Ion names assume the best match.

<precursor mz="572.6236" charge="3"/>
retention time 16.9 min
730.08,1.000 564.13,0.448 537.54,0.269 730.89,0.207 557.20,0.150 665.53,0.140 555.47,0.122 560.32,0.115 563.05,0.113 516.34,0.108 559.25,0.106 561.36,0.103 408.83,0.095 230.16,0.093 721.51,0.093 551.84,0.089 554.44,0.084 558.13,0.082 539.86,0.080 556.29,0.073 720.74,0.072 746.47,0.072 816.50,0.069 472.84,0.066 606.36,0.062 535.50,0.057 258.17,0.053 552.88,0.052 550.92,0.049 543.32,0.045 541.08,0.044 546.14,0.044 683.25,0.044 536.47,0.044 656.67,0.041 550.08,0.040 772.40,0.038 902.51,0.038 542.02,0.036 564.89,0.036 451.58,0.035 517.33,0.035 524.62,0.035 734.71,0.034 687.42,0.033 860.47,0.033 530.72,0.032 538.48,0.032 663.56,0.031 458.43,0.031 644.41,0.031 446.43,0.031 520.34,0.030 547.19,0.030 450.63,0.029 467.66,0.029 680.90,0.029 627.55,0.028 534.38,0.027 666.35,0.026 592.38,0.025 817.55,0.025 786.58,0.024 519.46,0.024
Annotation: {"230.16": "a2", "258.17": "b2", "408.83": "y7(2+)", "472.84": "y8(2+)", "516.34": "b4", "517.33": "b4 13C", "644.41": "b5", "665.53": "y11(2+)", "730.08": "y12(2+)", "772.40": "b6", "786.58": "y13(2+)", "816.50": "y7", "817.55": "y7 13C"}
Rank 1: (+57.02)-SIEEQQKPLTDSQR [high]
PTMs: carbamidomethylation on the N-terminus
Precursor error: +0.2 ppm
Bond coverage: 7 of 13
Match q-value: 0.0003
Measured neutral mass: 1714.849 Da
Order not shown by the fragments: P8-R14

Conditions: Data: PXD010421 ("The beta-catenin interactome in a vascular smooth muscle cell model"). The sample analysed here came from Rattus norvegicus. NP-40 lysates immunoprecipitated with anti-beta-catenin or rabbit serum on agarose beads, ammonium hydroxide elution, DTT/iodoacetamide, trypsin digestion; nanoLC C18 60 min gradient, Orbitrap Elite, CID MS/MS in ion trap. The proteins were cleaved with trypsin. Mass spectrometer LTQ Orbitrap Elite, fragmentation CID. Low-resolution MS/MS; allow 0.5 m/z on fragment masses.